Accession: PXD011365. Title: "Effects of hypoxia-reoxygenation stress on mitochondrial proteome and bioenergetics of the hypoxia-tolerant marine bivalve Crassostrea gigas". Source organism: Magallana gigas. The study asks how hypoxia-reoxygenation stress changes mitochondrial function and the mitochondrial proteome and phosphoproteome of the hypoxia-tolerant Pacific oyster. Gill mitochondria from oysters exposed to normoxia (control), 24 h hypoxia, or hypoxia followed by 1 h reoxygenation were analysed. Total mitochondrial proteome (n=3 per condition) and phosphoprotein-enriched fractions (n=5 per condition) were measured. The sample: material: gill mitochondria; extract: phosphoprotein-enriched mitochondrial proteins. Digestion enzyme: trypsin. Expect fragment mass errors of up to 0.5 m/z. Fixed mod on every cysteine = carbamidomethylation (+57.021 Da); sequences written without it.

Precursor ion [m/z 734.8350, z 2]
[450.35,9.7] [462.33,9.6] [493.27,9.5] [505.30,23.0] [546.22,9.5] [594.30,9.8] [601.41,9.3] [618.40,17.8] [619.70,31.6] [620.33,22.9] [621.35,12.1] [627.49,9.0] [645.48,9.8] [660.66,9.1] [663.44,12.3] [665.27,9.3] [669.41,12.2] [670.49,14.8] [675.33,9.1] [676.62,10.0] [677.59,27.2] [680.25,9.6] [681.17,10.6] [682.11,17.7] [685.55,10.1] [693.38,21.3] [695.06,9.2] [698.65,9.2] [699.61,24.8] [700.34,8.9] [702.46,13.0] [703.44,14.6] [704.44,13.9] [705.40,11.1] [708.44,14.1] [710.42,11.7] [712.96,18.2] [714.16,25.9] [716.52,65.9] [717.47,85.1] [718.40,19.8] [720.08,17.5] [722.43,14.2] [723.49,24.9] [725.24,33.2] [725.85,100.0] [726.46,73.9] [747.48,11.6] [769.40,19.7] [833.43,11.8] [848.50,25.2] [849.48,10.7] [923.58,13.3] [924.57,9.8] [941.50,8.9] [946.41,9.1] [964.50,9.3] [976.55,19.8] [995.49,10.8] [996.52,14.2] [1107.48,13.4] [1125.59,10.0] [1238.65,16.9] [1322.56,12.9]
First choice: MTEMQTELTEQK (confident, 99%)
Theoretical neutral mass: 1467.6585 Da
Precursor mass error: -2.1 ppm
Matched intensity: 26%
Bond coverage: 8 of 11
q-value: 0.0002
Organism: Magallana gigas
Marked peaks: {"505.30": "y4", "618.40": "y5", "747.48": "y6", "848.50": "y7", "976.55": "y8", "1107.48": "y9", "669.41": "y11 2+", "493.27": "b4", "722.43": "b6", "964.50": "b8", "1322.56": "b11", "601.41": "y5-NH3", "833.43": "b7-H2O", "946.41": "b8-H2O", "725.85": "precursor-H2O 2+", "849.48": "y7 iso1"}